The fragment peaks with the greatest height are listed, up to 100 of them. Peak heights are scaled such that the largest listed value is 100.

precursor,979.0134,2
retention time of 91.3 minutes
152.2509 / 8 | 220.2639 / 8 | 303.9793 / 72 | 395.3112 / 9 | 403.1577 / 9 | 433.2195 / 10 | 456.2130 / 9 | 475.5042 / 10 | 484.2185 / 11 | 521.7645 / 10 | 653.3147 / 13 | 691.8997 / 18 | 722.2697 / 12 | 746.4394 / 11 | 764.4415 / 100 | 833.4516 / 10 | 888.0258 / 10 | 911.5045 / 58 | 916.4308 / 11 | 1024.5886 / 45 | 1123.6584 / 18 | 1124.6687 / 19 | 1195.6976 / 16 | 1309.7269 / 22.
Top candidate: LDANSFDAVIFPGGHGIVK, 90%
Molecular formula: C90H137N23O26; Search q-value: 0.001; Protein: ES1 protein, mitochondrial (es1, Q90257); Organism: Danio rerio; Residues whose order the peaks leave open: L1-F6, D7-A8, P12-K19
Annotated peaks:
- 764.44: y8
- 911.50: y9
- 1024.59: y10
- 1123.66: y11
- 1124.67: y11 isotope
- 1309.73: y13

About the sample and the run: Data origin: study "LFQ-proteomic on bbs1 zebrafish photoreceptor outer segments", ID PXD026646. The biological source of the sample is Danio rerio. The sample: material: photoreceptor outer segments (retina); genotype: wild type sibling; time: adult, 5 months; extract: sucrose gradient enriched outer segments. The protease here was trypsin. The spectra come from Q Exactive HF, and fragmentation was by HCD.